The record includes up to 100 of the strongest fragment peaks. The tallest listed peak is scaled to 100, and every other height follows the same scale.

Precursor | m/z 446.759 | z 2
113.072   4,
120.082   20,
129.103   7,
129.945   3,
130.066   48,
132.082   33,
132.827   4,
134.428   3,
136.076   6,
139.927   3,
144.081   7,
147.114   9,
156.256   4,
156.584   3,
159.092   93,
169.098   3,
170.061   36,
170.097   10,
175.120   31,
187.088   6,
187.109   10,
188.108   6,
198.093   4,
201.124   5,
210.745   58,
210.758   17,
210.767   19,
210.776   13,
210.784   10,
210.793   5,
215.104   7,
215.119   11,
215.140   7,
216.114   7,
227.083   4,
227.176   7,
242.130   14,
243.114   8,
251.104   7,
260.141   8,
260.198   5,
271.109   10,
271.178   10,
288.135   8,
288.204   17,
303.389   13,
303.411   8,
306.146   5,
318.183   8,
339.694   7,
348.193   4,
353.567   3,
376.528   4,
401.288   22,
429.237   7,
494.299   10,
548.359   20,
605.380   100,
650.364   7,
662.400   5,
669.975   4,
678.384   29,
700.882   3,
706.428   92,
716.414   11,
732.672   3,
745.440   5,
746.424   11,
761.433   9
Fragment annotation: 175.120 is y1; 288.204 is y2; 401.288 is y3; 548.359 is y4; 605.380 is y5; 706.428 is y6; 288.135 is b2; 271.178 is y2-NH3; 260.141 is a2; 227.176 is internal LL; 306.146 is internal TGF; 318.183 is internal GFL; 120.082 is imm. F; 159.092 is imm. W
Hits:
1. WTGFLLR (prob. 0.99)
Chemical formula: C44H65N11O9 | Monoisotopic mass: 891.4967 Da | Matched intensity: 44% | Cleavages seen: 6 of 6 | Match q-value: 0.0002 | Neutral mass: 891.503 Da | Order not fixed by the main ion series: none

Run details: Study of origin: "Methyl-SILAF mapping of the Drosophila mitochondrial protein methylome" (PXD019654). Species: Drosophila melanogaster. The sample was digested using trypsin. Spectra were acquired by HCD fragmentation.